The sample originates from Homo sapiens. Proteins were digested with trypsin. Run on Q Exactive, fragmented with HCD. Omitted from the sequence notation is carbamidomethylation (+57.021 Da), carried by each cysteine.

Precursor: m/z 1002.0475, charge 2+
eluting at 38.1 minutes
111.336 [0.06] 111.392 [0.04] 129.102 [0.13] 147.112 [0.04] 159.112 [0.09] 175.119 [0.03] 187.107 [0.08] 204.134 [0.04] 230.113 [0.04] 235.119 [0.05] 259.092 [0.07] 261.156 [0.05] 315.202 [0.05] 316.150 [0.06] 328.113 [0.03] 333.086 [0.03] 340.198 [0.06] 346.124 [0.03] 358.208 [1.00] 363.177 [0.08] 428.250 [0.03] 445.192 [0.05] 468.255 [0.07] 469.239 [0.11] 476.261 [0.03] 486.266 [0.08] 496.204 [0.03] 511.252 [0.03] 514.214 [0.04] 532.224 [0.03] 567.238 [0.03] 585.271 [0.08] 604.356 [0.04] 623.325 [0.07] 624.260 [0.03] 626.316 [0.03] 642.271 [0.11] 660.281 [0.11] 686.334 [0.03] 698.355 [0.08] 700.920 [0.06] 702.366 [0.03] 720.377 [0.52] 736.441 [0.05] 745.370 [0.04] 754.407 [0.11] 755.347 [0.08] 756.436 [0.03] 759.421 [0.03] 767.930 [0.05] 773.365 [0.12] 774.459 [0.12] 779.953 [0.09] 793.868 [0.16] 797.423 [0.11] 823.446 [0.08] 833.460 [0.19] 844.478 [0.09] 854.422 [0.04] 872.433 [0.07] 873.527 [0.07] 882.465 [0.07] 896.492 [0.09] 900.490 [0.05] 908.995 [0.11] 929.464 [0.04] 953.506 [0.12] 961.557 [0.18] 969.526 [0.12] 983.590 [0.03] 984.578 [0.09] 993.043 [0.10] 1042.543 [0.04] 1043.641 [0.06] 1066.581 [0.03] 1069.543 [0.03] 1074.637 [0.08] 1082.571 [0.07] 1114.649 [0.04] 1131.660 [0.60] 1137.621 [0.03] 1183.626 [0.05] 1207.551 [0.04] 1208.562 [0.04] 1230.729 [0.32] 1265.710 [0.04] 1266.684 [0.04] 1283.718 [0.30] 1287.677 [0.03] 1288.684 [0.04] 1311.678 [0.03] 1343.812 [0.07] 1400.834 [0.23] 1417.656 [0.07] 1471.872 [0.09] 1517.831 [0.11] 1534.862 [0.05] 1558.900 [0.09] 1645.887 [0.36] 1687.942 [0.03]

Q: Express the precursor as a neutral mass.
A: A neutral mass of 2002.080 Da follows from (m/z − 1.00728) × 2.

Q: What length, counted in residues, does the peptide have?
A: It has 20 residues.

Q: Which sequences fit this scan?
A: SVEESAGLVGLKLPHQPGGK
Conf.: secure, 99%

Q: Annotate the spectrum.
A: 129.102 [y1-H2O] | 147.112 [y1] | 159.112 [a2] | 187.107 [b2] | 204.134 [y2] | 235.119 [int PH] | 259.092 [int EE] | 261.156 [y3] | 316.150 [b3] | 328.113 [int EES-H2O] | 340.198 [y4-H2O] | 346.124 [int EES] | 358.208 [y4] | 363.177 [int PHQ] | 445.192 [b4] | 469.239 [y5-NH3] | 476.261 [int LPHQ] | 486.266 [y5] | 514.214 [b5-H2O] | 532.224 [b5] | 623.325 [y6] | 642.271 [b7-H2O] | 660.281 [b7] | 700.920 [y14++] | 720.377 [y7] | 736.441 [y15++] | 745.370 [a8] | 759.421 [b15++] | 773.365 [b8] | 779.953 [y16++] | 823.446 [b16++] | 833.460 [y8] | 844.478 [y17++] | 854.422 [b9-H2O] | 872.433 [b9] | 900.490 [b18++] | 908.995 [y18++] | 929.464 [b10] | 961.557 [y9] | 993.043 [p-H2O++] | 1042.543 [b11] | 1074.637 [y10] | 1131.660 [y11] | 1230.729 [y12] | 1265.710 [b13-H2O] | 1266.684 [b13-NH3] | 1283.718 [b13] | 1343.812 [y13] | 1400.834 [y14] | 1471.872 [y15] | 1517.831 [b15] | 1558.900 [y16] | 1645.887 [b16] | 1687.942 [y17]

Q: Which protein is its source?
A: Protein FMC1 homolog (FMC1, Q96HJ9), residues 90 to 109.